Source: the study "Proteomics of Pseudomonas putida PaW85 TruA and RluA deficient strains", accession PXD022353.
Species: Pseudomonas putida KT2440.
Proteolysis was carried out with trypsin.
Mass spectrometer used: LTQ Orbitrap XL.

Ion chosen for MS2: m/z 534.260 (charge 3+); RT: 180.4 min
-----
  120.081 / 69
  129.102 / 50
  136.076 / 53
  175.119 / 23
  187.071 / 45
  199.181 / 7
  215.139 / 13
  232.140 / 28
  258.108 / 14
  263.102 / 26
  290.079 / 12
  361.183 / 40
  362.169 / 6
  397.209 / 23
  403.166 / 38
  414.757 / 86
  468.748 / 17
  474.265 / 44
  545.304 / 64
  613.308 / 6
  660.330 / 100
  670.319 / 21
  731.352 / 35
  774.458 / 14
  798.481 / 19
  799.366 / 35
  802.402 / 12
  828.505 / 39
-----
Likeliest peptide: C(cam)ELPLGEAADALEGR, probability 0.99
Modifications: carbamidomethylation on C1; Molecular formula: C66H109N19O25S; Calculated monoisotopic mass: 1599.7563 Da; Matched intensity: 54%; Species: Pseudomonas putida; Observed mass: 1599.758 Da
Annotation: 660.330 [y6], 545.304 [y5], 187.071 [int(GE)], 474.265 [y4], 361.183 [y3], 403.166 [b3], 799.366 [b7], 232.140 [y2], 397.209 [int(PLGE)], 175.119 [y1], 670.319 [b6], 258.108 [int(GEA)], 290.079 [b2], 802.402 [y8], 613.308 [b5]